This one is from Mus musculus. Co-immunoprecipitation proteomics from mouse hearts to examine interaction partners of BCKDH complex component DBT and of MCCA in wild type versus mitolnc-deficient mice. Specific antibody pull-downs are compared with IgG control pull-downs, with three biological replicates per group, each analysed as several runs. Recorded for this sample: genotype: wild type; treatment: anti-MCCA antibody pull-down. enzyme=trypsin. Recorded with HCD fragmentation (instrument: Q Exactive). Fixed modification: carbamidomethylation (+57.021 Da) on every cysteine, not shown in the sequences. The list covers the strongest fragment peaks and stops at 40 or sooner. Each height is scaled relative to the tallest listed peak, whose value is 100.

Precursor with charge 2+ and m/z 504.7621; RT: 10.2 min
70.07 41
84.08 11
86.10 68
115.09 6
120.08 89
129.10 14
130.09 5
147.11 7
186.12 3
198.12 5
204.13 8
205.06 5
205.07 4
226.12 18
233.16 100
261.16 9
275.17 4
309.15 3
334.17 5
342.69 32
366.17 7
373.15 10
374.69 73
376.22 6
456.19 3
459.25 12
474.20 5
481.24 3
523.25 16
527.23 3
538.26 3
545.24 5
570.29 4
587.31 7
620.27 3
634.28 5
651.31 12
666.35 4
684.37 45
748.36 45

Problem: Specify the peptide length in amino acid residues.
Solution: The peptide is 9 residues long.

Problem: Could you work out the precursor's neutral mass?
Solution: 1007.510 Da, found by subtracting 1.00728 from the m/z and multiplying the difference by 2.

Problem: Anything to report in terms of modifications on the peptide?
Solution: Yes, it is modified: oxidation on M5.

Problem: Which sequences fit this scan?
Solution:
* FIPQM(+15.99)TAGK - firm, 99%

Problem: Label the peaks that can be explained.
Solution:
  147.11 y1
  204.13 y2
  275.17 y3
  376.22 y4
  523.25 y5
  651.31 y6
  748.36 y7
  374.69 y7(2+)
  261.16 b2
  129.10 y1-H2O
  130.09 y1-NH3
  186.12 y2-H2O
  459.25 y5-CH4SO
  587.31 y6-CH4SO
  634.28 y6-NH3
  684.37 y7-CH4SO
  342.69 y7-CH4SO(2+)
  366.17 y7-NH3(2+)
  233.16 a2
  198.12 int. PQ-CO
  226.12 int. PQ
  373.15 int. PQM(+15.99)
  474.20 int. PQM(+15.99)T
  545.24 int. PQM(+15.99)TA
  70.07 immonium P
  84.08 immonium K-NH3
  86.10 immonium L/I
  120.08 immonium F

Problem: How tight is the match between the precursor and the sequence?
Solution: Since the calculated m/z is 504.7628, the error works out to -1.3 ppm.

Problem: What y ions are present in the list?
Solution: y1, y2, y3, y4, y5, y6 and y7.

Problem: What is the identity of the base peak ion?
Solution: That's a2 at m/z 233.16, in other words the first 2 residues (FI), charge 1+, minus CO.

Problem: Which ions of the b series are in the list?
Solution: b2.